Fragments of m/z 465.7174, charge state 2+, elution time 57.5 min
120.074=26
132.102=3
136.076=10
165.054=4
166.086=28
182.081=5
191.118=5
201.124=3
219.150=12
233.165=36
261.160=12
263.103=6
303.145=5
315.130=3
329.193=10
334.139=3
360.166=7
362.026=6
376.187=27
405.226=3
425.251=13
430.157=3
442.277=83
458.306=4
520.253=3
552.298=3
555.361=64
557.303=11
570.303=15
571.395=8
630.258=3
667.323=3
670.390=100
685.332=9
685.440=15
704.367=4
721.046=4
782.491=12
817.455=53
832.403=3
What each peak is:
y1 +F	166.09
b3 +AFD	334.14
a2	191.12
Candidates:
1. AFDSSSAVF [fairly high, 90%]
Modifications: none | Molecular formula: C42H59N9O15 | Calculated mass: 929.4131 Da | Explained intensity: 6% | Cleavages seen: 2 of 8 | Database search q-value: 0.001 | Protein match: Equilibrative nucleobase transporter 1 (SLC43A3, Q8NBI5) | Protein positions: 165-173 | Taxon: Homo sapiens | Measured neutral mass: 929.420 Da | Order not fixed by the main ion series: A1-D3, S4-V8
Probable second peptide in the scan: VFDPIGHF (2+, m/z 466.24): y2 303.15, y3 360.17, y5 570.30, y6 685.33, y7 832.40

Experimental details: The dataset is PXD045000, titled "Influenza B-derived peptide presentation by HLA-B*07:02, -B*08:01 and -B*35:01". The origin of the sample is Homo sapiens. Recorded for this sample: strain: C1R.B*35:01; material: B-lymphoblastoid cells; genotype: transfected with HLA-B*35:01; treatment: uninfected; extract: HLA class I peptides immunopurified with W6/32 antibody; fraction: pool 8. The experiment did not involve protease digestion of the sample. Mass spectrometer used: Q Exactive.